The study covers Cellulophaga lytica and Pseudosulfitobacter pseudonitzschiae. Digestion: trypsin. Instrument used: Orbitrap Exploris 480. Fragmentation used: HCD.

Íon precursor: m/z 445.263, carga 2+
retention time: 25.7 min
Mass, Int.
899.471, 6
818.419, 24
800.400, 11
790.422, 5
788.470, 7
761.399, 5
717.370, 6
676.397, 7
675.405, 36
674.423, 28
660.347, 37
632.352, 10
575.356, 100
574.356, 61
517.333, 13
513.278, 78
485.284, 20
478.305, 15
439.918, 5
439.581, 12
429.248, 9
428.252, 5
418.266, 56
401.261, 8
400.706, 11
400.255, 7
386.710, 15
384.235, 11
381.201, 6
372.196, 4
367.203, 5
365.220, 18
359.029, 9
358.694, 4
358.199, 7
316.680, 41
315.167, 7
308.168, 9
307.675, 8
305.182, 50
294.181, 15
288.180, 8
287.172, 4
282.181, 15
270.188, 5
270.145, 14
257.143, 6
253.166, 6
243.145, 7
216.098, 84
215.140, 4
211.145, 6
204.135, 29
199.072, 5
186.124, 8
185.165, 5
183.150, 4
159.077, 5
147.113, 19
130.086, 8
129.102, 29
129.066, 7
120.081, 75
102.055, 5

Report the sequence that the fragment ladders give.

Since the precursor at m/z 445.263 has charge 2+, its neutral mass is 888.511 Da.

Reading from the C-terminal end, the y series starts at water plus a proton (19.018):
y1 147.113: +128.095 = K
y2 294.181: +147.068 = F
y3 365.220: +71.039 = A
y4 478.305: +113.085 = L/I
y5 575.356: +97.051 = P
y6 674.423: +99.067 = V
y7 788.470: +114.047 = N
Remainder from the last y ion to MH+: 101.05 = T

b series, N-terminal end first, starting from the mass of a proton (1.007):
b2 216.098: +215.091 = tentatively N + T, or Q + S, order unknown
b3 315.167: +99.069 = V

Peptide: TNVPLAFK | calculated mass: 888.507 Da. Note that the steps do not separate L from I.

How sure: confident, 99%
Fragment annotation:
y5	575.356
b2	216.098
imm F	120.081
y1-H2O	129.102
y6	674.423
y1	147.113
y3	365.220
y4	478.305
internal PLA	282.181
y2	294.181
internal PLAF	429.248
y5^2+	288.180
y1-NH3	130.086
b3	315.167
y7	788.470
b2-NH3	199.072
a3	287.172